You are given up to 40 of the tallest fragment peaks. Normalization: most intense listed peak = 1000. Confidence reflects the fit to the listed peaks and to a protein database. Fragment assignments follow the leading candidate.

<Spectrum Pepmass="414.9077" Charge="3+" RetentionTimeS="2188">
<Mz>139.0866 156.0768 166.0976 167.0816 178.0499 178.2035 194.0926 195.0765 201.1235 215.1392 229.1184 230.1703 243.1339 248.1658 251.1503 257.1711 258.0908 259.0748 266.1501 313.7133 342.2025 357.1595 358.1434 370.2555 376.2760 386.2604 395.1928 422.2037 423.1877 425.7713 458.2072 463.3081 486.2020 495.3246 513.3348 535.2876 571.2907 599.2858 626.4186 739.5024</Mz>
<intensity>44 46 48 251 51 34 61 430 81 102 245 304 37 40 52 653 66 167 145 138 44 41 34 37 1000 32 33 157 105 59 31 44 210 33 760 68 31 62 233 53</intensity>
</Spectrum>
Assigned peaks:
201.1235,VE-28 internal
215.1392,EI-28 internal
229.1184,VE internal
230.1703,whole tag
243.1339,EI internal
251.1503,LH internal
257.1711,y2^2+
258.0908,b2-18
259.0748,b2-17
313.7133,y3^2+
342.2025,VEI internal
357.1595,b3-18
358.1434,b3-17
370.2555,y4^2+
376.2760,y1
425.7713,y5-18^2+
486.2020,b4-18
495.3246,y2-18
513.3348,y2
599.2858,b5-18
626.4186,y3
739.5024,y4
Assignment: QM(+15.99)VEILHK(+229.16)
Estimated probability: 99%
PTMs: oxidation on M2 and a TMT 6/10/11-plex tag on K8
Chemical formula: C52[13C]4H96N13[15N]O15S
Monoisotopic mass: 1241.7005 Da
Error: +0.6 ppm
Intensity explained: 73%
Source protein: Glutaredoxin-3 (Glrx3, Q9CQM9)

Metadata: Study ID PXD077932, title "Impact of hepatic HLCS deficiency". Sample species: Mus musculus. The sample: run type: fraction series; material: liver; genotype: Hlcs floxed; time: 24 h fasted; tmt mix: eGFP-injected control and iCre-injected Hlcs liver knockout; fraction: 20. The proteins had been digested by trypsin. Spectra were recorded on Orbitrap Fusion Lumos using HCD fragmentation.